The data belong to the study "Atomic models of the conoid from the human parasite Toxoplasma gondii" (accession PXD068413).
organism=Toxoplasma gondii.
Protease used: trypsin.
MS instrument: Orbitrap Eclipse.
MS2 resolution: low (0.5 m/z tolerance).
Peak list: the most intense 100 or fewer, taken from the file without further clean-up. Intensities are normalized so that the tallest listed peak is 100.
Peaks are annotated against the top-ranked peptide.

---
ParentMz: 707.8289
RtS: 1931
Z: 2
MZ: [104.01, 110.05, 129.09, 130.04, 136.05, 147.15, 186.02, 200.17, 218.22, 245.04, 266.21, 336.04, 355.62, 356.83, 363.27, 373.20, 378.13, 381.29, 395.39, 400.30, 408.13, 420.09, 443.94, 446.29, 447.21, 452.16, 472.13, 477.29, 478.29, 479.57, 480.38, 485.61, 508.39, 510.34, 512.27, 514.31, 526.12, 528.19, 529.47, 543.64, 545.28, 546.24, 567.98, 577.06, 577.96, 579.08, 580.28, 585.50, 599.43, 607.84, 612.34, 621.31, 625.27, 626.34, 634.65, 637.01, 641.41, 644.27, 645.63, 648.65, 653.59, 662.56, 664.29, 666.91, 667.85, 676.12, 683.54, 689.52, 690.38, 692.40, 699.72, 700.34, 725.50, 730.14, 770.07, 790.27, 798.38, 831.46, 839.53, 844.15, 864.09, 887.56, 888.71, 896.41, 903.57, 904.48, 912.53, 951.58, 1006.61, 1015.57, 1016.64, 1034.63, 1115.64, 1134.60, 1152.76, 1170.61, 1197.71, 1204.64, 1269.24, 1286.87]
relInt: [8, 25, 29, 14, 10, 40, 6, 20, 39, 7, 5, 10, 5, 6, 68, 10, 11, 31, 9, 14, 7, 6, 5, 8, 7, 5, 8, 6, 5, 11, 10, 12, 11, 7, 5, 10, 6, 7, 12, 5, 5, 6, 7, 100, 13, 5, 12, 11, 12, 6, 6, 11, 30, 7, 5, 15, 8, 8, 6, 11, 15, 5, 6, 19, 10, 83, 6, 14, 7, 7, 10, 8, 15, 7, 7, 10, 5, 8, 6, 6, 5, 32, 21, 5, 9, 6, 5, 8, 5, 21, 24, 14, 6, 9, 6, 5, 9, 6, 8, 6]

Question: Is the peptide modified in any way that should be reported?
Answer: Yes, list oxidation on M1.

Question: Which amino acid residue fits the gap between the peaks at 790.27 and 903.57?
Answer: The difference is 113.30, which corresponds to leucine or isoleucine (L/I), residue mass 113.08.

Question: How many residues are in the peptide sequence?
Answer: Length: 11 residues.

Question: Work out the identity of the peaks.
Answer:
147.15  y1 +K
218.22  y2 +A
381.29  y3 +Y
512.27  y4 +M
625.27  y5 +L
887.56  y7 +FD
1015.57  y8 +K
508.39  y8²⁺
1152.76  y9 +H
577.06  y9²⁺
400.30  b3 +M[+15.9949]DH
528.19  b4 +K
790.27  b6 +FD
903.57  b7 +L
1034.63  b8 +M
1197.71  b9 +Y
599.43  b9²⁺
129.09  y1-H2O
200.17  y2-H2O
363.27  y3-H2O
1134.60  y9-H2O
245.04  b2-H2O
510.34  b4-H2O
104.01  imm(M)
110.05  imm(H)
136.05  imm(Y)
626.34  y5 M+1
888.71  y7 M+1
904.48  b7 M+1

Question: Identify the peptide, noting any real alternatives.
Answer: M[+15.9949]DHKFDLMYAK
ID confidence: very strong